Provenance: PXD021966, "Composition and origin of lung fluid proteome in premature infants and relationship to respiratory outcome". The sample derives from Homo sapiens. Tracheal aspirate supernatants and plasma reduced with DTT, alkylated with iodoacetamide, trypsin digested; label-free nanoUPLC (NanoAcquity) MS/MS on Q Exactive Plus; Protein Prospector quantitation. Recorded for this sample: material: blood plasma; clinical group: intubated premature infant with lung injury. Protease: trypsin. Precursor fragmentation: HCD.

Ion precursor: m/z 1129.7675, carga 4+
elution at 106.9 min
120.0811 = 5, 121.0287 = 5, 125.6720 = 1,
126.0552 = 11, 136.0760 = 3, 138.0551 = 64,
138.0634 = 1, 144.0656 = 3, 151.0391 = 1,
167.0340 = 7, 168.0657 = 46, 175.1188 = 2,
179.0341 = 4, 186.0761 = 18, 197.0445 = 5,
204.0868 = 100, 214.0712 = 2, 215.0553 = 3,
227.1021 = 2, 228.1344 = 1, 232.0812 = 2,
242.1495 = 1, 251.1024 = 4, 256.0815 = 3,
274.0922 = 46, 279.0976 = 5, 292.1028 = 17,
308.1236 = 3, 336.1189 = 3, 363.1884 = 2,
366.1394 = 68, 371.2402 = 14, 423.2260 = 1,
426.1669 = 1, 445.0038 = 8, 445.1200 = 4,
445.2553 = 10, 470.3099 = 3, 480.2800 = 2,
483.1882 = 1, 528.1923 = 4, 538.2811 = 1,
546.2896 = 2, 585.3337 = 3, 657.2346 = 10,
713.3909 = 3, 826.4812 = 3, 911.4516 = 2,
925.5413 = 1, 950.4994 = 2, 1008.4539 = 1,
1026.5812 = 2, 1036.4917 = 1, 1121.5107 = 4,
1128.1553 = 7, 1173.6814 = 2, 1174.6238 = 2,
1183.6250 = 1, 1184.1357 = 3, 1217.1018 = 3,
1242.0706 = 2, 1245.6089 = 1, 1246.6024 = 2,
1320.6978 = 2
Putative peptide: no peptide assigned
Precursor neutral mass: 4515.041 Da